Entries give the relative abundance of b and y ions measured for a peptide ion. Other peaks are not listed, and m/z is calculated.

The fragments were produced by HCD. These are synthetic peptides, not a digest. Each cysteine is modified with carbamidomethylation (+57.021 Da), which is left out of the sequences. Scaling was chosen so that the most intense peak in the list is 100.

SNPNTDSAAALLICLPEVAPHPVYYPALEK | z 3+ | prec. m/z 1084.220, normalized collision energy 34
147.11 25 y1
202.08 27 b2
276.16 18 y2
389.24 17 y3
557.33 54 y5
720.39 22 y6
787.32 7 b8
855.45 35 y15^2+
883.46 15 y7
911.99 8 y16^2+
929.40 12 b10
1042.48 7 b11
1048.55 15 y18^2+
1079.58 100 y9
1155.56 10 b12
1197.15 8 y21^2+
1216.64 12 y10
1313.69 78 y11
1384.73 41 y12
1483.79 11 y13
1709.89 90 y15
1822.97 14 y16
1983.00 11 y17

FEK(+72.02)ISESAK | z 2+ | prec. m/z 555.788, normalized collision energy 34
147.11 25 y1
218.15 16 y2
277.12 25 b2
305.18 31 y3
417.73 10 y7^2+
434.22 14 y4
477.23 47 b3
482.25 2 y8^2+
521.26 98 y5
590.32 2 b4
634.34 81 y6
834.46 100 y7
963.50 35 y8

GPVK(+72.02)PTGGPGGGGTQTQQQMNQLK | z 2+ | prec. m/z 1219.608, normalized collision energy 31
147.11 6 y1
155.08 11 b2
254.15 19 b3
260.20 8 y2
388.26 7 y3
454.27 68 b4
502.30 16 y4
551.32 2 b5
633.34 8 y5
652.37 14 b6
709.39 12 b7
711.35 1 b16^2+
759.87 1 y14^2+
761.40 10 y6
766.41 20 b8
836.91 7 y16^2+
839.41 1 b18^2+
863.46 1 b9
865.42 7 y17^2+
889.46 9 y7
893.93 8 y18^2+
920.48 7 b10
944.45 6 y19^2+
968.96 2 b20^2+
977.51 7 b11
992.98 100 y20^2+
1017.51 2 y8
1025.98 1 b21^2+
1034.53 1 b12
1090.01 2 b22^2+
1091.55 1 b13
1093.04 51 y21^2+
1118.56 8 y9
1142.57 1 y22^2+
1146.56 5 b23^2+
1192.60 5 b14
1246.62 3 y10
1320.65 3 b15
1347.67 2 y11
1404.69 5 y12
1421.70 1 b16
1461.71 5 y13
1518.73 5 y14
1549.76 1 b17
1575.75 1 y15
1672.81 15 y16
1677.82 3 b18
1729.83 9 y17
1786.85 7 y18
1887.90 5 y19
1936.92 3 b20
1984.95 40 y20

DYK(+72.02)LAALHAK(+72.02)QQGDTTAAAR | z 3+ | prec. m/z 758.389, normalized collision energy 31
175.12 71 y1
279.10 25 b2
317.19 10 y3
353.18 5 y7^2+
479.21 100 b3
489.28 7 y5
590.33 18 y6
592.30 7 b4
628.34 8 b10^2+
692.37 80 b11^2+
705.35 9 y7
713.86 60 y13^2+
756.40 10 b12^2+
762.37 41 y8
770.40 27 y14^2+
841.43 40 y16^2+
847.46 5 b7
890.43 32 y9
897.98 95 y17^2+
998.03 15 y18^2+
1014.51 3 b18^2+
1218.61 21 y11
1289.64 24 y12
1426.70 2 y13

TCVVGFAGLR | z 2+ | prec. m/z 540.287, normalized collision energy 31
175.12 100 y1
262.09 66 b2
288.20 60 y2
345.22 6 y3
360.21 4 y7^2+
361.15 32 b3
416.26 9 y4
460.22 19 b4
489.76 2 y9^2+
620.35 59 y6
719.42 67 y7
818.49 78 y8

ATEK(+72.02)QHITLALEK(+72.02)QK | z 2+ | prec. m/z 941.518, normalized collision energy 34
147.11 47 y1
173.09 11 b2
275.17 38 y2
475.29 97 y3
502.25 25 b4
604.33 56 y4
630.31 20 b5
717.41 33 y5
767.37 87 b6
788.45 48 y6
790.95 15 y12^2+
880.45 55 b7
901.54 32 y7
981.50 29 b8
1002.58 100 y8
1094.58 26 b9
1115.67 53 y9
1165.62 70 b10
1252.73 85 y10
1278.71 29 b11
1407.75 51 b12
1580.90 15 y12

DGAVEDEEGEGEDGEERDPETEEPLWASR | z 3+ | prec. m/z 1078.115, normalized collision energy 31
173.06 20 b2
175.12 15 y1
244.09 100 b3
262.15 2 y2
316.68 1 y5^2+
333.19 5 y3
343.16 28 b4
365.21 2 y6^2+
472.20 9 b5
519.27 9 y4
587.23 8 b6
609.29 1 y10^2+
632.35 1 y5
657.82 4 y11^2+
716.27 8 b7
729.40 16 y6
793.38 16 y13^2+
845.32 3 b8
857.91 7 y14^2+
858.45 7 y7
902.34 1 b9
902.34 1 b17^2+
950.94 22 y16^2+
987.49 4 y8
1008.45 14 y17^2+
1072.97 1 y18^2+
1088.40 2 b11
1088.54 11 y9
1101.48 30 y19^2+
1123.43 2 b21^2+
1166.00 12 y20^2+
1194.51 42 y21^2+
1217.44 1 b12
1217.58 1 y10
1259.04 21 y22^2+
1314.63 13 y11
1323.56 11 y23^2+
1332.47 2 b13
1381.07 24 y24^2+
1429.66 1 y12
1445.59 22 y25^2+
1495.13 2 y26^2+
1530.64 1 y27^2+

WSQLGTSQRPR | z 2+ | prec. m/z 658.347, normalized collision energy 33
175.12 40 y1
272.17 100 y2
274.12 16 b2
401.22 11 y7^2+
402.18 49 b3
457.76 17 y8^2+
515.26 17 b4
521.79 66 y9^2+
556.33 10 y4
565.31 95 y10^2+
643.36 24 y5
744.41 18 y6
801.43 83 y7
914.52 43 y8
1044.52 28 b9
1129.61 17 y10
1141.57 18 b10

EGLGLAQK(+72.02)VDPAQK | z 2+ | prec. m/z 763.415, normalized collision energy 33
147.11 9 y1
187.07 11 b2
275.17 8 y2
300.16 3 b3
346.21 7 y3
357.18 10 b4
443.26 100 y4
470.26 2 b5
493.27 2 y8^2+
541.30 3 b6
558.29 20 y5
657.36 18 y6
857.47 23 y7
985.53 13 y8
1056.57 40 y9
1169.65 3 y10
1226.67 12 y11

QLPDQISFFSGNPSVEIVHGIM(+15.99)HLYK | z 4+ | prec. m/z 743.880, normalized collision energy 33
147.11 35 y1
242.15 37 b2
310.18 34 y2
339.20 9 b3
423.26 11 y3
454.23 52 b4
507.76 11 y8^2+
546.96 16 y14^3+
582.29 30 b5
678.36 25 y11^2+
695.37 18 b6
727.89 16 y12^2+
771.41 18 y13^2+
782.40 23 b7
819.94 100 y14^2+
820.44 80 y6
876.96 18 y15^2+
877.46 48 y7
905.47 26 y16^2+
929.47 18 b8
948.99 44 y17^2+
1014.52 51 y8
1022.52 23 y18^2+
1113.59 30 y9
1226.67 18 y10
1355.71 26 y11

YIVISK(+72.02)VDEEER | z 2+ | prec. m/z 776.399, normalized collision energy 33
175.12 21 y1
277.15 77 b2
304.16 10 y2
376.22 26 b3
433.20 7 y3
489.31 1 b4
532.25 2 y8^2+
562.25 18 y4
677.27 21 y5
776.34 26 y6
976.46 23 y7
1063.49 100 y8
1176.57 73 y9
1275.64 60 y10
1388.73 2 y11

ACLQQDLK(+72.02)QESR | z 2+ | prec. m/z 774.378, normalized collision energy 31
175.12 73 y1
262.15 61 y2
391.19 27 y3
519.25 76 y4
658.84 5 y10^2+
719.37 80 y5
832.45 47 y6
947.48 78 y7
1075.54 100 y8
1203.60 46 y9
1316.68 48 y10

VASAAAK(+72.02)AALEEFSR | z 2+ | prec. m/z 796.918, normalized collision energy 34
171.11 14 b2
175.12 13 y1
258.14 11 b3
262.15 5 y2
329.18 7 b4
336.19 1 b7^2+
400.22 10 b5
409.22 12 y3
471.26 5 b6
538.26 18 y4
561.79 4 y9^2+
597.31 2 y10^2+
667.30 20 y5
671.37 4 b7
742.41 3 b8
780.39 29 y6
813.45 1 b9
851.43 61 y7
922.46 100 y8
1055.57 1 b11
1122.58 64 y9
1193.62 72 y10
1264.65 43 y11
1335.69 10 y12
1422.72 13 y13
1493.76 3 y14